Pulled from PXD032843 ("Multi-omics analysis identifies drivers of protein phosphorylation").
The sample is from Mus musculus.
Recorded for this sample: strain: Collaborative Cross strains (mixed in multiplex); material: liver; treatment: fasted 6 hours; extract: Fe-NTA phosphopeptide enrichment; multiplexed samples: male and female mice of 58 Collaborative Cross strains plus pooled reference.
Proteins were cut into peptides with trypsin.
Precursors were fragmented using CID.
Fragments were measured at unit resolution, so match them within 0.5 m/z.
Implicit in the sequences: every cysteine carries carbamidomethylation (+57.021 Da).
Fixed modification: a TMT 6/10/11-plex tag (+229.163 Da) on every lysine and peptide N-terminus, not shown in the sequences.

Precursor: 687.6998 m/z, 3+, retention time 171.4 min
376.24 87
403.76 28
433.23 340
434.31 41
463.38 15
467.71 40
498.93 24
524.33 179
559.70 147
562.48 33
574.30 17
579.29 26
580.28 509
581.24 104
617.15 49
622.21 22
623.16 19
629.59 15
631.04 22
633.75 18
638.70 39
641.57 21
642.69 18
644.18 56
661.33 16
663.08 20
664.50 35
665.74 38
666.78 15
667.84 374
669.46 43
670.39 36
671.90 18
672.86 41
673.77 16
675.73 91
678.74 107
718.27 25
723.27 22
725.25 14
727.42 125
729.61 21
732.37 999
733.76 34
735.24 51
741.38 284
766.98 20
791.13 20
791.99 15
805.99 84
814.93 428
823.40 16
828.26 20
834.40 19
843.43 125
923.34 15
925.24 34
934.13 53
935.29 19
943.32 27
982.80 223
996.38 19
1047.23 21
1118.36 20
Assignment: VS[+79.9663]PAAAQLADTFFGK (99%)
Modifications: phosphorylation on S2
Molecular formula: C86[13C]8H148N19[15N]2O28P
Bond coverage: 9 of 14
Neutral mass: 2060.078 Da
Ion assignments:
- y1, 376.24
- y2, 433.23
- y2 isotope, 434.31
- b7 2+, 467.71
- b8 2+, 524.33
- b9 2+, 559.70
- y3, 580.28
- y3 isotope, 581.24
- b11 2+, 667.84
- y4, 727.42
- b12-H2O 2+, 732.37
- b5, 735.24
- b12 2+, 741.38
- b13-H2O 2+, 805.99
- b13 2+, 814.93
- y5, 828.26
- b14 2+, 843.43
- y6, 943.32
- b9, 1118.36